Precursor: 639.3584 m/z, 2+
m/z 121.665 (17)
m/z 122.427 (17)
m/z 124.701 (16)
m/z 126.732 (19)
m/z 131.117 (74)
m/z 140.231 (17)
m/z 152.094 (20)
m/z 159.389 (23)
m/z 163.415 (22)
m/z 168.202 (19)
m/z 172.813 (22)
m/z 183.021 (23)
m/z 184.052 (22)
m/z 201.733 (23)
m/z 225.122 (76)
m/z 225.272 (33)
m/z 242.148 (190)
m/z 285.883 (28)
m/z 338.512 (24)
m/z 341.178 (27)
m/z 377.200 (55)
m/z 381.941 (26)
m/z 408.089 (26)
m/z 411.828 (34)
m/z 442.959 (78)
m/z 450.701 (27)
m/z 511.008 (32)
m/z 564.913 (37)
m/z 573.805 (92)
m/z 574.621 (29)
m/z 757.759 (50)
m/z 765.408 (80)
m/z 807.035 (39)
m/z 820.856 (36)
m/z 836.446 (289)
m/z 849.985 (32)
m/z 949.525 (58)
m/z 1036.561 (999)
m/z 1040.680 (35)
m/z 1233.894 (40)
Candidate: LQSLAFQLTEK 99%
Calculated monoisotopic mass: 1276.7027 Da; Precursor mass error: -0.4 ppm; Explained intensity: 66%; Bond coverage: 5 of 10; Neutral mass: 1276.702 Da
Identified fragments:
m/z 121.665 (17) (n/a)
m/z 122.427 (17) (n/a)
m/z 124.701 (16) (n/a)
m/z 126.732 (19) (n/a)
m/z 131.117 (74) (n/a)
m/z 140.231 (17) (n/a)
m/z 152.094 (20) (n/a)
m/z 159.389 (23) (n/a)
m/z 163.415 (22) (n/a)
m/z 168.202 (19) (n/a)
m/z 172.813 (22) (n/a)
m/z 183.021 (23) (n/a)
m/z 184.052 (22) (n/a)
m/z 201.733 (23) (n/a)
m/z 225.122 (76) (b(2)-NH3)
m/z 225.272 (33) (n/a)
m/z 242.148 (190) (b(2))
m/z 285.883 (28) (n/a)
m/z 338.512 (24) (n/a)
m/z 341.178 (27) (n/a)
m/z 377.200 (55) (y(3))
m/z 381.941 (26) (n/a)
m/z 408.089 (26) (n/a)
m/z 411.828 (34) (n/a)
m/z 442.959 (78) (n/a)
m/z 450.701 (27) (n/a)
m/z 511.008 (32) (n/a)
m/z 564.913 (37) (n/a)
m/z 573.805 (92) (y(10)-H2O++)
m/z 574.621 (29) (n/a)
m/z 757.759 (50) (n/a)
m/z 765.408 (80) (y(6))
m/z 807.035 (39) (n/a)
m/z 820.856 (36) (n/a)
m/z 836.446 (289) (y(7))
m/z 849.985 (32) (n/a)
m/z 949.525 (58) (y(8))
m/z 1036.561 (999) (y(9))
m/z 1040.680 (35) (n/a)
m/z 1233.894 (40) (n/a)

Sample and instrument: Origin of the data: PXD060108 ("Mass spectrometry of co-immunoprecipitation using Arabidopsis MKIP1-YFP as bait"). Biological source: Arabidopsis thaliana. Peptides were produced with trypsin as the protease. Source instrument: Q Exactive. Fragment peaks have been charge-reduced to 1+ wherever their charge could be determined.